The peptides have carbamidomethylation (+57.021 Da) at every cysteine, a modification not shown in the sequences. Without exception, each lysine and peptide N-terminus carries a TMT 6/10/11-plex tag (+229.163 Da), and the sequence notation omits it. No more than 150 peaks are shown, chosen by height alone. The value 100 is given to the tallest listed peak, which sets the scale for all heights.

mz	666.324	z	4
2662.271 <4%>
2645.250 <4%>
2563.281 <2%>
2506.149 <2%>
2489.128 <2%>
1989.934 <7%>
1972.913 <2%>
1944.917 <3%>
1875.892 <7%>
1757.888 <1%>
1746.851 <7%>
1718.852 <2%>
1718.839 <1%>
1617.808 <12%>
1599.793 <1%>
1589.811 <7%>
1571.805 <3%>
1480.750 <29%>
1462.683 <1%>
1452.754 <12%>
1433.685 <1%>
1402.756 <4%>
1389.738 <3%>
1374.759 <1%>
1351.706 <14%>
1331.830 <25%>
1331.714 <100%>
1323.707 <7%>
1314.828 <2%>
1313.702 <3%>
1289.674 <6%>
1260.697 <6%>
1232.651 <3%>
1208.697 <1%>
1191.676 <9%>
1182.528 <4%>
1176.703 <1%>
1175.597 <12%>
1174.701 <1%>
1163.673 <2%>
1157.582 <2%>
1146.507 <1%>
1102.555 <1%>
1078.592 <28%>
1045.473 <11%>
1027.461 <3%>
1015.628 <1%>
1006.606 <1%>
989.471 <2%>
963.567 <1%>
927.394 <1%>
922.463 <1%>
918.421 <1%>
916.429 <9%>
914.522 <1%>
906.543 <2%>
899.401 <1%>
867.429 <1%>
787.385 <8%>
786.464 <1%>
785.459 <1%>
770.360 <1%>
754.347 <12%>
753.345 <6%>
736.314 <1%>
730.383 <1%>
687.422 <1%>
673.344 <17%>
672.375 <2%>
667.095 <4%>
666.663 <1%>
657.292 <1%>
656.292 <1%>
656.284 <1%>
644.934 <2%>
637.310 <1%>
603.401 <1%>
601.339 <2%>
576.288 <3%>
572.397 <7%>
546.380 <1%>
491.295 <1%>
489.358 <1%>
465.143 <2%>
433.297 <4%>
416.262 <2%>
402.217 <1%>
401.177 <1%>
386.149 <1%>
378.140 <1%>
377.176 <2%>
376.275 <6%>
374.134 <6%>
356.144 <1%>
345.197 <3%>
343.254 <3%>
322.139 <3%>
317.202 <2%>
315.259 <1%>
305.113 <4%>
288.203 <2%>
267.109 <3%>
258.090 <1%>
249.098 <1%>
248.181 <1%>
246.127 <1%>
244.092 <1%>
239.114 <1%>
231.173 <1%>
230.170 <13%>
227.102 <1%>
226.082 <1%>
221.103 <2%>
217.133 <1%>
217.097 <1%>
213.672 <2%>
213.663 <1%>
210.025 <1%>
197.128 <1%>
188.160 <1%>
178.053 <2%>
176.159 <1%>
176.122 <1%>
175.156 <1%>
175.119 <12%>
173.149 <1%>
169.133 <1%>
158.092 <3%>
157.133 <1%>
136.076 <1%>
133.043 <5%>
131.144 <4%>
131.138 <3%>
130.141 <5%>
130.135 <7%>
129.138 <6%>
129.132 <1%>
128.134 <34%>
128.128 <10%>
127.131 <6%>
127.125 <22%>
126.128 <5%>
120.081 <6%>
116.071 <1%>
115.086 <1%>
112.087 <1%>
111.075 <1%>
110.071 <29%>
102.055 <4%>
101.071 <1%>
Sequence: DGFKGDLCEHEENPCQLR, probability 99%
Calculated monoisotopic mass: 2661.2681 Da | Species: Homo sapiens | Neutral mass: 2661.267 Da
Fragment annotation: 101.071 imm. Q, 102.055 imm. E, 110.071 imm. H, 111.075 imm. H isotope, 112.087 imm. R-NH3, 120.081 imm. F, 126.128 tag reporter, 127.125 tag reporter, 127.131 tag reporter, 128.128 tag reporter, 128.134 tag reporter, 129.132 tag reporter, 129.138 tag reporter, 130.135 tag reporter, 130.141 tag reporter, 131.138 tag reporter, 131.144 tag reporter, 133.043 imm. C(cam), 158.092 y1-NH3, 175.119 y1, 176.122 y1 isotope, 226.082 EN-H2O internal, 230.170 intact tag, 231.173 intact tag isotope, 239.114 EH-CO internal, 244.092 EN internal, 249.098 EH-H2O internal, 258.090 PC internal, 267.109 EH internal, 288.203 y2, 317.202 a1, 345.197 b1, 386.149 PCQ internal, 402.217 b2, 416.262 y3, 576.288 y4, 656.292 y10++, 673.344 y5, 770.360 y6-NH3, 787.385 y6, 899.401 y7-NH3, 906.543 b4, 916.429 y7, 963.567 b5, 1027.461 y8-H2O, 1045.473 y8, 1078.592 b6, 1182.528 y9, 1191.676 b7, 1323.707 a8, 1351.706 b8, 1452.754 a9, 1480.750 b9, 1589.811 a10, 1599.793 b10-H2O, 1617.808 b10, 1718.852 a11, 1746.851 b11, 1875.892 b12, 1972.913 b13-NH3, 1989.934 b13, 2662.271 parent

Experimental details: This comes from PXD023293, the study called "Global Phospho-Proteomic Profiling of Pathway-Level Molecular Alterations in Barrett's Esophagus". Organism of origin: Homo sapiens. Sample details: material: esophageal biopsy; multiplexed: Barrett's esophagus, paired adjacent normal and non-Barrett's control biopsies. The peptides come from proteins digested with trypsin. Acquisition instrument: Q Exactive HF-X. These are deconvoluted peaks, so an ion of higher charge, the precursor included, can appear at its 1+ m/z.